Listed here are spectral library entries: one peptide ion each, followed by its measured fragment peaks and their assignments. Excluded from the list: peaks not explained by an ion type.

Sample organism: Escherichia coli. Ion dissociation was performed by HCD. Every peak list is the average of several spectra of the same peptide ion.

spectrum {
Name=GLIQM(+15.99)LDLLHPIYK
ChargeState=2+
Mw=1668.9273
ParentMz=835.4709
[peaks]
101.071   43% [Q immonium]
104.053   6% [M immonium]
110.071   70% [H immonium]
129.102   28% [y1-H2O]
130.086   16% [y1-NH3]
136.076   25% [Y immonium]
143.118   34% [a2]
147.113   35% [y1]
171.113   47% [b2]
183.149   43% [internal-PI-CO]
211.144   51% [internal-PI]
223.156   7% [internal-LH-CO]
235.119   19% [internal-HP]
242.150   26% [internal-IQ]
251.151   7% [internal-LH]
292.167   8% [y2-H2O]
310.177   63% [y2]
364.235   9% [internal-LLH]
374.208   17% [internal-PIY]
423.262   12% [y3]
479.264   13% [internal-DLLH]
511.270   8% [internal-HPIY]
520.313   100% [y4]
657.374   23% [y5]
770.460   9% [y6]
883.546   10% [y7]
998.570   11% [y8]
1111.660   14% [y9]
}
Probability correct: 0.99